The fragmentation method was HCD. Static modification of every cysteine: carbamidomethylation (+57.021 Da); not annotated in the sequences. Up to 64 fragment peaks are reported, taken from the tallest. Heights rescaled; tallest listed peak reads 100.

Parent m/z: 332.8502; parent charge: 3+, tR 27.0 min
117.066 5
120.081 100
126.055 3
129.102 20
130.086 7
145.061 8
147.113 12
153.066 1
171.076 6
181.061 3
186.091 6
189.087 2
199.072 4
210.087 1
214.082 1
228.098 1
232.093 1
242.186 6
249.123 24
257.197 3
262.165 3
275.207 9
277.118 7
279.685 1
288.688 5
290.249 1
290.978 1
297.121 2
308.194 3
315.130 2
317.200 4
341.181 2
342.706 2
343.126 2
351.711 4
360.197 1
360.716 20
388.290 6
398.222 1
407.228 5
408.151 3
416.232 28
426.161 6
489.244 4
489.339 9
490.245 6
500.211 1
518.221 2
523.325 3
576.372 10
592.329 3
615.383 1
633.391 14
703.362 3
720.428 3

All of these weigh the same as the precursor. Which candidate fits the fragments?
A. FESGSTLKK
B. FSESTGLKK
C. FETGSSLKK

A.

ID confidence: 99%
Peak identities: [(147.113, "y1"), (275.207, "y2"), (388.290, "y3"), (489.339, "y4"), (576.372, "y5"), (288.688, "y5(2+)"), (633.391, "y6"), (317.200, "y6(2+)"), (720.428, "y7"), (360.716, "y7(2+)"), (277.118, "b2"), (129.102, "y1-H2O"), (130.086, "y1-NH3"), (257.197, "y2-H2O"), (279.685, "y5-H2O(2+)"), (615.383, "y6-H2O"), (308.194, "y6-H2O(2+)"), (351.711, "y7-H2O(2+)"), (416.232, "y8-H2O(2+)"), (249.123, "a2"), (117.066, "internal SG-CO"), (145.061, "internal SG"), (171.076, "internal ST-H2O"), (189.087, "internal ST"), (214.082, "internal SGS-H2O"), (232.093, "internal SGS"), (242.186, "internal LK"), (120.081, "imm(F)")]